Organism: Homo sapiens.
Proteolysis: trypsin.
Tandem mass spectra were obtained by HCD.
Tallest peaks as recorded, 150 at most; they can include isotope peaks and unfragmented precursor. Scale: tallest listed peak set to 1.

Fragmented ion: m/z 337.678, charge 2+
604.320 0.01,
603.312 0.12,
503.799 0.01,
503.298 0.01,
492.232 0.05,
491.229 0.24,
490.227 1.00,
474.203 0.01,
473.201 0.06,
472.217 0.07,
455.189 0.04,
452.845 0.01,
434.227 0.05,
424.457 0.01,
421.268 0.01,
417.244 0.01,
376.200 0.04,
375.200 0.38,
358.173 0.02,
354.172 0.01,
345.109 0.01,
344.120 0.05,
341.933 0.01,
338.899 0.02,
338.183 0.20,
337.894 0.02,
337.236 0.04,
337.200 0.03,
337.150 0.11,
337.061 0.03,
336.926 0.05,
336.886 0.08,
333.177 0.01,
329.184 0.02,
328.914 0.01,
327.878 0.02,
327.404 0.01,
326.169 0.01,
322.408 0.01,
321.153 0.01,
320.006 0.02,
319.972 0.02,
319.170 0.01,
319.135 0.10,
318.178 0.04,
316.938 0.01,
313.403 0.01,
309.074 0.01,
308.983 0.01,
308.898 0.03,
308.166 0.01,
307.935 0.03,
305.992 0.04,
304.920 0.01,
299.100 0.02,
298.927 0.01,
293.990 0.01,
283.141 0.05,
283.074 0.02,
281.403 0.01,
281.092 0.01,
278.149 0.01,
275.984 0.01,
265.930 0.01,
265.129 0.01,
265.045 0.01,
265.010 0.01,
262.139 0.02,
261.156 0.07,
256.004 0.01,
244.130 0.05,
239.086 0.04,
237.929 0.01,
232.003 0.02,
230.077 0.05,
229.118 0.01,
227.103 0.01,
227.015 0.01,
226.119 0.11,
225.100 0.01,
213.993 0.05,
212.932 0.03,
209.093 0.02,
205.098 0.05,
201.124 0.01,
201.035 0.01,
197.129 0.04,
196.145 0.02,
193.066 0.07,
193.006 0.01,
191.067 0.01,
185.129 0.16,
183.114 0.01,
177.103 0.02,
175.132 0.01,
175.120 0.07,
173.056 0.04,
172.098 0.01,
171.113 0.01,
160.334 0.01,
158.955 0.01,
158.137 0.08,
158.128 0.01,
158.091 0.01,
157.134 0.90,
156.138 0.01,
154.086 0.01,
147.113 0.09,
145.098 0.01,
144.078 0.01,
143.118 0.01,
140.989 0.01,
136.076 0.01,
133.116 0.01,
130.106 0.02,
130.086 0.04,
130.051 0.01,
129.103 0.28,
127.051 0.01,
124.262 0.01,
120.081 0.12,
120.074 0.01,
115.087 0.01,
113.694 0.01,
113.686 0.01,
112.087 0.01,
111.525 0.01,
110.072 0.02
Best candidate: ALDGGNK
Reliability: 99%
PTMs: none
Formula: C27H47N9O11
Calculated mass: 673.3395 Da
Intensity explained: 63%
Backbone bonds with an ion: 6 of 6
Protein match: Melanocyte protein PMEL (PMEL, P40967)
Species: Homo sapiens
Identified fragments: y_1-H2O at 129.10, y_1-NH3 at 130.09, y_1-H2O iso1 at 130.11, y_1 at 147.11, a_2 at 157.13, a_2 iso1 at 158.14, int. DG at 173.06, b_2 at 185.13, int. LD-CO at 201.12, int. LD at 229.12, int. DGG at 230.08, y_2-NH3 at 244.13, y_2 at 261.16, y_3 at 318.18, int. DGGN at 344.12, y_4-NH3 at 358.17, y_4 at 375.20, y_4 iso1 at 376.20, y_5-H2O at 472.22, y_5-NH3 at 473.20, y_5-NH3 iso1 at 474.20, y_5 at 490.23, y_5 iso1 at 491.23, y_5 iso2 at 492.23, y_6 at 603.31, y_6 iso1 at 604.32